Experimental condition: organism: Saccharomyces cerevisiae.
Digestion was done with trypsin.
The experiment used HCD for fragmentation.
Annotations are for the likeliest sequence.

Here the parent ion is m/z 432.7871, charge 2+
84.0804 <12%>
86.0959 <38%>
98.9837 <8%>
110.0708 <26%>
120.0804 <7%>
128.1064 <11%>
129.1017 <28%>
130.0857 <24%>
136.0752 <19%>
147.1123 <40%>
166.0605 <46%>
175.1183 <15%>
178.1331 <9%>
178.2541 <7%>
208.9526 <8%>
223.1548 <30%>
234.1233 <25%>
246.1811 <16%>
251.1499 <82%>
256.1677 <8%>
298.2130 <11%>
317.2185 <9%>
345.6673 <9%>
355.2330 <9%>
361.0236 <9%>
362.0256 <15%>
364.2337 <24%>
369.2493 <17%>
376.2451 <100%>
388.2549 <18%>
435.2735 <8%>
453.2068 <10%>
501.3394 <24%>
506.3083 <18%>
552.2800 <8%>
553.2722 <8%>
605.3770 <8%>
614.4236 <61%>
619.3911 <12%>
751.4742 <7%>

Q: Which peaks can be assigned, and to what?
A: [(147.1123, "y1"), (246.1811, "y2"), (317.2185, "y3"), (388.2549, "y4"), (501.3394, "y5"), (614.4236, "y6"), (751.4742, "y7"), (376.2451, "y7^2"), (251.1499, "b2"), (364.2337, "b3"), (619.3911, "b6"), (129.1017, "y1-H2O"), (130.0857, "y1-NH3"), (223.1548, "a2"), (256.1677, "internal IAA"), (298.2130, "internal LIA"), (355.2330, "internal IAAV"), (369.2493, "internal LIAA"), (435.2735, "internal HLIA"), (84.0804, "K-NH3 immonium"), (86.0959, "L/I immonium"), (110.0708, "H immonium")]

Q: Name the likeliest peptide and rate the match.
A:
#1 IHLIAAVK (prob. 99%)